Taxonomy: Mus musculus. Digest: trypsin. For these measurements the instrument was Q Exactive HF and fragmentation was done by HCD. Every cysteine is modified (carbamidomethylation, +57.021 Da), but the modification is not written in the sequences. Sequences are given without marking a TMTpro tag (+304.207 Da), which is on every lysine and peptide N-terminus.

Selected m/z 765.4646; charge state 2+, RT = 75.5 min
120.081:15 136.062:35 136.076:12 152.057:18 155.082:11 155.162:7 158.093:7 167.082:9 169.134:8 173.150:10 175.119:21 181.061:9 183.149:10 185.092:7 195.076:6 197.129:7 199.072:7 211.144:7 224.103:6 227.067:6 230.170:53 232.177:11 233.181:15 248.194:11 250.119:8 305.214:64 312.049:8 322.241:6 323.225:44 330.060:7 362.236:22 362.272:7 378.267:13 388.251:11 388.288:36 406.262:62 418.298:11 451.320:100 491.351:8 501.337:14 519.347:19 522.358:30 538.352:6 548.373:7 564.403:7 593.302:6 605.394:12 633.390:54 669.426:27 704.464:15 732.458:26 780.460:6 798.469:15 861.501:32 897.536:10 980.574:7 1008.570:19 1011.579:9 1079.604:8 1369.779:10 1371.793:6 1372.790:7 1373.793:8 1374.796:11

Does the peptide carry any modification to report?
The answer is no.

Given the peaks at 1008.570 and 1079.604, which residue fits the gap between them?
Subtraction gives 71.034, which matches the residue mass of alanine (A) (71.037).

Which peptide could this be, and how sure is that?
TINVEFAK
Confidence: firm

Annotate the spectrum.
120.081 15 imm. F
136.062 35 ?
136.076 12 ?
152.057 18 ?
155.082 11 ?
155.162 7 ?
158.093 7 ?
167.082 9 ?
169.134 8 ?
173.150 10 ?
175.119 21 ?
181.061 9 ?
183.149 10 ?
185.092 7 ?
195.076 6 ?
197.129 7 ?
199.072 7 ?
211.144 7 ?
224.103 6 ?
227.067 6 ?
230.170 53 ?
232.177 11 ?
233.181 15 ?
248.194 11 ?
250.119 8 ?
305.214 64 whole tag
312.049 8 ?
322.241 6 ?
323.225 44 ?
330.060 7 ?
362.236 22 ?
362.272 7 ?
378.267 13 a1
388.251 11 ?
388.288 36 ?
406.262 62 b1
418.298 11 ?
451.320 100 y1
491.351 8 a2
501.337 14 b2-H2O
519.347 19 b2
522.358 30 y2
538.352 6 ?
548.373 7 ?
564.403 7 ?
593.302 6 ?
605.394 12 a3
633.390 54 b3
669.426 27 y3
704.464 15 a4
732.458 26 b4
780.460 6 y4-H2O
798.469 15 y4
861.501 32 b5
897.536 10 y5
980.574 7 a6
1008.570 19 b6
1011.579 9 y6
1079.604 8 b7
1369.779 10 ?
1371.793 6 ?
1372.790 7 ?
1373.793 8 ?
1374.796 11 ?

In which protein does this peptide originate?
RNA-binding protein 10 (Rbm10, Q99KG3), residues 376 to 383.

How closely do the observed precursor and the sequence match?
The calculated m/z is 765.4628, so the error is +2.4 ppm.

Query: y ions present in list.
y1, y2, y3, y4, y5 and y6.

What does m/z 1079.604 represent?
The m/z 1079.604 peak is b7, meaning the first 7 residues (TINVEFA), charge 1+.